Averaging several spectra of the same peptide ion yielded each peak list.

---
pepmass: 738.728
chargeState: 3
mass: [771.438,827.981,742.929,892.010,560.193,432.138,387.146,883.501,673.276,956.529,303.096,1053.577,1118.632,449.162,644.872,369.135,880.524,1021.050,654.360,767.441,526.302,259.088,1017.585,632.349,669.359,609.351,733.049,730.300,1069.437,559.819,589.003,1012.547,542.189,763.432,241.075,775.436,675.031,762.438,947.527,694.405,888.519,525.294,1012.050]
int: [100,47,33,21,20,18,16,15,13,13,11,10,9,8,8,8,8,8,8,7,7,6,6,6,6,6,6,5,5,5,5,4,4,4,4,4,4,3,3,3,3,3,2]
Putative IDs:
1. [Acetyl]-MEEQLGPVAVTHLLQHTLR - 99%
Mods: acetylation on the N-terminus; Molecular formula: C97H160N28O29S; Calculated mass: 2213.1627 Da; Explained intensity: 88%; Cleavages seen: 15 of 18; Residues whose order the peaks leave open: H16-R19
Peak labels: y4 526.302, y5 654.360, y6 767.441, y7 880.524, y8 1017.585, y9 1118.632, y9²⁺ 559.819, y10²⁺ 609.351, y11²⁺ 644.872, y12²⁺ 694.405, y13²⁺ 742.929, y14²⁺ 771.438, y15²⁺ 827.981, y16²⁺ 892.010, y17²⁺ 956.529, y18²⁺ 1021.050, b2 303.096, b3 432.138, b4 560.193, b5 673.276, b6 730.300, y14-H2O²⁺ 762.438, y16-NH3²⁺ 883.501, y17-H2O²⁺ 947.527, y18-H2O²⁺ 1012.050, y18-NH3²⁺ 1012.547, b4-H2O 542.189, precursor-NH3³⁺ 733.049, internal-EE-H2O 241.075, internal-EE 259.088, internal-EEQ-H2O 369.135, internal-EEQ 387.146

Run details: Organism: Zea mays. Dissociation method: CID.